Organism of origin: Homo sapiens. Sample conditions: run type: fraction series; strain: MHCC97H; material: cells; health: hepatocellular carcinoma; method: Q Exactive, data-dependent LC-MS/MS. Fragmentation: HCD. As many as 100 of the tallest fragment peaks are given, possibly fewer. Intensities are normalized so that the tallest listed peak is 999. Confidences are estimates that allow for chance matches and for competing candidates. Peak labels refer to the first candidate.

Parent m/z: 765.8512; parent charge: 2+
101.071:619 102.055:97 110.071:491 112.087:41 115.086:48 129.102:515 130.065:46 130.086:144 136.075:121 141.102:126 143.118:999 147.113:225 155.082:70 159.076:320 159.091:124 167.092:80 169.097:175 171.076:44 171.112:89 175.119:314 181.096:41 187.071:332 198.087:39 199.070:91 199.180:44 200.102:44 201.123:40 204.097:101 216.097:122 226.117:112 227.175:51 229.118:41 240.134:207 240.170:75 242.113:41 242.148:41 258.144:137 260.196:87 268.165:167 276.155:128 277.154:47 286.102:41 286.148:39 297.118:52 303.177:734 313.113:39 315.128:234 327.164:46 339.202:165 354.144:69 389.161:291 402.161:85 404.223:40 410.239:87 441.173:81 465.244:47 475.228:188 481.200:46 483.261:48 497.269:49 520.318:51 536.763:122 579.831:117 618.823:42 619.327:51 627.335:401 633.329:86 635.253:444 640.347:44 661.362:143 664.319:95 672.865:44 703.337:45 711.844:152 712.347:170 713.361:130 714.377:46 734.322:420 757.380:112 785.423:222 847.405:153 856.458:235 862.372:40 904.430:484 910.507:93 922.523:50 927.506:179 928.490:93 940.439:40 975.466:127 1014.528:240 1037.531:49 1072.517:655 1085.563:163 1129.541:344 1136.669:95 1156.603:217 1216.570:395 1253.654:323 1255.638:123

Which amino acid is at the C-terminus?
Arginine, i.e. R.

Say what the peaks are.
303.177	y2
1072.517	y10
101.071	imm Q
904.430	y8
635.253	y5
734.322	y6
1216.570	y12
1129.541	y11
187.071	b2
159.076	a2
175.119	y1
315.128	b3
475.228	y4
339.202	PAGL internal
847.405	y7
975.466	y9
536.763	y10^2+
226.117	GPA internal
402.161	b4
441.173	b5-H2O
297.118	b3-H2O
242.113	SGP internal
112.087	imm R-NH3
242.148	AGL internal
286.148	y2-NH3

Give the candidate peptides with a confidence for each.
DAQSGPAGLVC[+57.0215]GDQR
Estimated confidence: 0.99